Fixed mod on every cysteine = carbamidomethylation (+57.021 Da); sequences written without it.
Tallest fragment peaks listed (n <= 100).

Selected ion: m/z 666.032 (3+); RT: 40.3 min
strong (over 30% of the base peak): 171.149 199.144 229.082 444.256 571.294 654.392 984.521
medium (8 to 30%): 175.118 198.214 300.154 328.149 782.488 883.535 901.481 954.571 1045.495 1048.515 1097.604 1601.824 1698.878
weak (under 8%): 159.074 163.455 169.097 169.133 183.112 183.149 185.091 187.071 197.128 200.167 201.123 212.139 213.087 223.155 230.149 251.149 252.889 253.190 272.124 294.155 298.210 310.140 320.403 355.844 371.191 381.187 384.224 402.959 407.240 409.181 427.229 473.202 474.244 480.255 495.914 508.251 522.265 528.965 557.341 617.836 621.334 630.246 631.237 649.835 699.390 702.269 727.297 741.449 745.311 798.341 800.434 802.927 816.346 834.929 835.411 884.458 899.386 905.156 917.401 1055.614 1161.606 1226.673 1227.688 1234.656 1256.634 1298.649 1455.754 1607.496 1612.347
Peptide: VVVPPDYGNTATKPIPATR
Probability correct: 0.99
Other possibilities: none
Mods: none
Explained intensity: 47%
Bonds covered: 12 of 18
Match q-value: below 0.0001
Observed mass: 1995.074 Da
Matched peaks: 654.392 -> y6, 199.144 -> b2, 171.149 -> a2, 444.256 -> y4, 1698.878 -> y16, 1601.824 -> y15, 883.535 -> y8, 954.571 -> y9, 782.488 -> y7, 175.118 -> y1, 310.140 -> int PPD, 427.229 -> y4-NH3, 1055.614 -> y10, 230.149 -> int TK, 169.133 -> int VP-CO, 557.341 -> y5, 197.128 -> int VP, 1226.673 -> y12, 473.202 -> int PPDY, 213.087 -> int PD, 212.139 -> int TK-H2O, 169.097 -> int PA, 298.210 -> b3, 185.091 -> int PD-CO

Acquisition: The material is from Schistosoma mansoni. Recorded for this sample: material: esophageal fragment of adult worm; time: adult, 45 days after mouse infection. Proteolysis was carried out with trypsin. Analysis was carried out on Q Exactive HF.